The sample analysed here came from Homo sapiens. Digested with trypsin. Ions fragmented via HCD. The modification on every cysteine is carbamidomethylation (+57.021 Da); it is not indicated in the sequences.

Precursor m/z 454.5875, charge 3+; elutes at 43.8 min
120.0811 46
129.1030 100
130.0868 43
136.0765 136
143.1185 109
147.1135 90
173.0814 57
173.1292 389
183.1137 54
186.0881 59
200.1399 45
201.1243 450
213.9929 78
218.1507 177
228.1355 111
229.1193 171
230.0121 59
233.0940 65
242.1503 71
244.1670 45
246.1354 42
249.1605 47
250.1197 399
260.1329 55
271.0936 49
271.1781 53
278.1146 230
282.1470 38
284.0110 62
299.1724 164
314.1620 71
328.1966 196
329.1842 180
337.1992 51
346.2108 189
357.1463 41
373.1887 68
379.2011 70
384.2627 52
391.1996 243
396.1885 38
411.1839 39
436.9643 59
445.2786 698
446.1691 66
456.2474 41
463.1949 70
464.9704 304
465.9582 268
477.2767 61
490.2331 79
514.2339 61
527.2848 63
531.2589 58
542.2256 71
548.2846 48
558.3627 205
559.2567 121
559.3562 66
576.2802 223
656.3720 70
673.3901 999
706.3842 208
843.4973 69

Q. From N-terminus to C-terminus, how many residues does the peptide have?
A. Number of residues: 12.

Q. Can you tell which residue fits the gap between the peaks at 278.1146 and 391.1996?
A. The residue mass of leucine or isoleucine (L/I) is 113.0841, which matches the gap of 113.0850.

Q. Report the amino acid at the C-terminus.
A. Lysine (K)

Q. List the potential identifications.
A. NYIQGIN[+0.9840]LVQAK, confident

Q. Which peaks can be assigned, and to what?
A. 673.3901: y6+; 445.2786: y4+; 201.1243: y2-NH3+; 250.1197: a2+; 391.1996: b3+; 278.1146: b2+; 576.2802: b5+; 558.3627: y5+; 328.1966: y3-H2O+; 346.2108: y3+; 329.1842: y3-NH3+; 218.1507: y2+; 229.1193: int(IN[+0.9840]); 299.1724: int(IQG); 136.0765: imm(Y); 559.2567: b5-NH3+; 228.1355: int(VQ); 129.1030: y1-H2O+; 147.1135: y1+; 242.1503: int(IQ); 843.4973: y8+; 373.1887: b3-H2O+; 186.0881: int(QG); 337.1992: y6++; 548.2846: a5+; 200.1399: y2-H2O+; 130.0868: y1-NH3+; 456.2474: int(N[+0.9840]LVQ)

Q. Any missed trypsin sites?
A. No, none.